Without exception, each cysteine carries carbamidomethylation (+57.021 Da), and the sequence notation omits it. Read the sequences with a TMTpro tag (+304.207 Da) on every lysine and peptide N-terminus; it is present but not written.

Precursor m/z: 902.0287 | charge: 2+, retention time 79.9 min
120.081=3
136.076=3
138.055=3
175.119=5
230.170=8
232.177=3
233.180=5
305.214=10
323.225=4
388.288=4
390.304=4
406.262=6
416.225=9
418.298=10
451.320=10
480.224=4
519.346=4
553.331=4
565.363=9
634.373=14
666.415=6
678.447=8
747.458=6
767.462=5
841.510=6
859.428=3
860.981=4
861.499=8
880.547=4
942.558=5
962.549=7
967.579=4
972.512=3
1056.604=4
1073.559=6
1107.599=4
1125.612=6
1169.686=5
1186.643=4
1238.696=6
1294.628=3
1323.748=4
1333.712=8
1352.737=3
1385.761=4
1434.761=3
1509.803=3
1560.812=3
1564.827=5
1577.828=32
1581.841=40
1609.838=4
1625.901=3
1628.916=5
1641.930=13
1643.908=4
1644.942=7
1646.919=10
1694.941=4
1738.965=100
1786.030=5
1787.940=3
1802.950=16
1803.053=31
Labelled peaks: 136.08 Imm-Y; 305.21 cleaved tag; 390.30 a1; 418.30 b1; 451.32 y1; 519.35 b2; 565.36 y2; 634.37 b3; 678.45 y3; 747.46 b4; 841.51 y4; 861.50 b5; 942.56 y5; 962.55 b6; 1056.60 y6; 1107.60 b7-H2O; 1125.61 b7; 1169.69 y7; 1238.70 b8; 1352.74 b9; 1385.76 y9; 1803.05 p
Shortlist:
* LTDLNTYLNK (0.99)
PTMs: only the fixed ones
Formula: C69[13C]14H137N15[15N]4O24
Calculated mass: 1802.0435 Da
Share of listed intensity explained: 31%
Cleavages seen: 9 of 9
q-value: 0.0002
Source protein: PRKCA-binding protein (Pick1, Q9EP80)
Position in protein: 232-241
Protein's organism: Rattus norvegicus
Observed mass: 1802.043 Da
Order taken from the database: none

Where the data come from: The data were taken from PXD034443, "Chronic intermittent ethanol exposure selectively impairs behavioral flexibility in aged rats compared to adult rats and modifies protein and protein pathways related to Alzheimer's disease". Sample from Rattus norvegicus. Conditions of this sample: material: hippocampus; time: aged (70 weeks old at start); tmt mix: ethanol gavage and water gavage rats; fraction: 14. Digestion enzyme: trypsin. Acquisition instrument: Q Exactive HF.